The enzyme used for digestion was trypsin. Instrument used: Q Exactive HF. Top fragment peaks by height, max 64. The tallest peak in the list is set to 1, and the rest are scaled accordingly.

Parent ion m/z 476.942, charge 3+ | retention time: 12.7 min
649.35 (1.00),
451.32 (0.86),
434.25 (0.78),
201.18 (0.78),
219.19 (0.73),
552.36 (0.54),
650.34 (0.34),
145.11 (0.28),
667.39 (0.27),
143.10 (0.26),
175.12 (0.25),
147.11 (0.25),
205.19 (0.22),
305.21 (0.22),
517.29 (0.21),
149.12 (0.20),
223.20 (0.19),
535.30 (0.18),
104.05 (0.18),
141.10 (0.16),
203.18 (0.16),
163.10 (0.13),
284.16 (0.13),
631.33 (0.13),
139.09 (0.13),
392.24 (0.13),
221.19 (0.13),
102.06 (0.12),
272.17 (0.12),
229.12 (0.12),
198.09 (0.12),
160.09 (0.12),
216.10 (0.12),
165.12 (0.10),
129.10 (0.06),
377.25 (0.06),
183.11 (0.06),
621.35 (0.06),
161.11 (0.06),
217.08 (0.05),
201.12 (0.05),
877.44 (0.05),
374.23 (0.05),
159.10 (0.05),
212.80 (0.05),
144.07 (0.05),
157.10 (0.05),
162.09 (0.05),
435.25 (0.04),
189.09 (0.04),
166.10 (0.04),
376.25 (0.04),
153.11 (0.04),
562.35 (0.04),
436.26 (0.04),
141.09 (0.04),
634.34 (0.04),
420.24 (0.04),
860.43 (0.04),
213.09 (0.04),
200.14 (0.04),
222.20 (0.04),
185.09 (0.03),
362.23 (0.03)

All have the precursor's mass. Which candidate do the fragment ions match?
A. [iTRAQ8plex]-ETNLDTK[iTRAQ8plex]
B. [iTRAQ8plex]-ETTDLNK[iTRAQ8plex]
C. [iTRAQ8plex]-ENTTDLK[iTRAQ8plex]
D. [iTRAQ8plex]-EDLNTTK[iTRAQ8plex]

Candidate A, [iTRAQ8plex]-ETNLDTK[iTRAQ8plex]. Number of matched b and y ions: 7 for A, 3 for B, 3 for C and 4 for D.

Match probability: 0.99
Fragment annotation: Imm-E (102.06), tag ion (305.21), b1 (434.25), y1 (451.32), b2-H2O (517.29), b2 (535.30), y2 (552.36), a3 (621.35), b3-H2O (631.33), b3 (649.35), y3 (667.39), b5-NH3 (860.43), b5 (877.44)